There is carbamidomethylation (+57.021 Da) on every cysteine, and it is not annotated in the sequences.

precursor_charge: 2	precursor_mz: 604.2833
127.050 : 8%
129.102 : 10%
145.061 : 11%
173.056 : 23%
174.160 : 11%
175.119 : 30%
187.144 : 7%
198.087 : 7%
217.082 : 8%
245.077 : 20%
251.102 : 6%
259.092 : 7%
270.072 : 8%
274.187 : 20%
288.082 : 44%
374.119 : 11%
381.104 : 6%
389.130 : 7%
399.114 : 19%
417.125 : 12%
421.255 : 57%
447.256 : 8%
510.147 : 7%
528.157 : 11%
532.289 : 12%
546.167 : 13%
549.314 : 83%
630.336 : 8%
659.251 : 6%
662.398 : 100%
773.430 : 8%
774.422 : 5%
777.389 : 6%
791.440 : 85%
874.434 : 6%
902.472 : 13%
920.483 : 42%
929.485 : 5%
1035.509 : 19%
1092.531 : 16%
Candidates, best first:
1. N(deam)GDEELQFVR: very high, 99%
Molecular formula: C51H78N14O20
Calculated mass: 1206.5517 Da
Mass error: +0.3 ppm
Matched intensity: 87%
Taxon: Candida parapsilosis
Residues whose order the peaks leave open: none
Assignments: {"a2": 145.06, "b2": 173.06, "y1": 175.12, "DE-CO internal": 217.08, "DE internal": 245.08, "EE internal": 259.09, "b3-H2O": 270.07, "y2": 274.19, "b3": 288.08, "DEE internal": 374.12, "a4": 389.13, "b4-H2O": 399.11, "b4": 417.13, "y3": 421.26, "b5-H2O": 528.16, "y4-NH3": 532.29, "b5": 546.17, "y4": 549.31, "b6": 659.25, "y5": 662.40, "y6-H2O": 773.43, "y6": 791.44, "y7-H2O": 902.47, "y7": 920.48, "y8": 1035.51, "y9": 1092.53}

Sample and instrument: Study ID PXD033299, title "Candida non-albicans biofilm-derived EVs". Derived from Lodderomyces parapsilosis CDC317. Conditions of this sample: strain: CDC 317 (ATCC MYA-4646); material: biofilm-derived extracellular vesicles; medium: RPMI 1640; time: 48 h biofilm; setting: biofilm in roller bottles, 37 °C. Proteins were subjected to digestion with trypsin. Mass spectrometer used: Q Exactive.